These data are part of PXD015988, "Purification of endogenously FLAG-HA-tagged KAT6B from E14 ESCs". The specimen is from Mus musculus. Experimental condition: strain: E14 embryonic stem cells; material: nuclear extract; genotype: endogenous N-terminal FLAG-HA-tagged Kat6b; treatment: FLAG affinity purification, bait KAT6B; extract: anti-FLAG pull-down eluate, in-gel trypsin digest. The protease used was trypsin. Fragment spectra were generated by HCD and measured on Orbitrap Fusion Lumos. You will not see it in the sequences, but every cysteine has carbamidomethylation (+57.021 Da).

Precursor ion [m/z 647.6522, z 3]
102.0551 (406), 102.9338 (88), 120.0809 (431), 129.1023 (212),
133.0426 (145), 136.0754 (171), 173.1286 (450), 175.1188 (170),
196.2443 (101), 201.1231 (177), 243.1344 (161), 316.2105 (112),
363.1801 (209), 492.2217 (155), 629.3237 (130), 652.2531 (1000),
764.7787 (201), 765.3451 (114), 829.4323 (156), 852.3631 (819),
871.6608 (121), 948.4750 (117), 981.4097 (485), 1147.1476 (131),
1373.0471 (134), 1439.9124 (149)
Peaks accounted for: 175.1188 [y1+], 363.1801 [y3+], 492.2217 [y4+], 652.2531 [y5+], 852.3631 [y7+], 981.4097 [y8+], 629.3237 [b5-H2O+], 102.0551 [a1+], 173.1286 [internal LS-CO], 201.1231 [internal LS], 243.1344 [internal EI], 120.0809 [F immonium], 133.0426 [C(cam) immonium]
Proposed peptides:
* EKFEILSLESLCEGMR (90%)
Modified residues: only the fixed ones; Chemical formula: C83H137N21O28S2; Calculated monoisotopic mass: 1939.9383 Da; Protein: Protein RRP5 homolog (Pdcd11, Q6NS46); Species: Mus musculus; Neutral mass: 1939.935 Da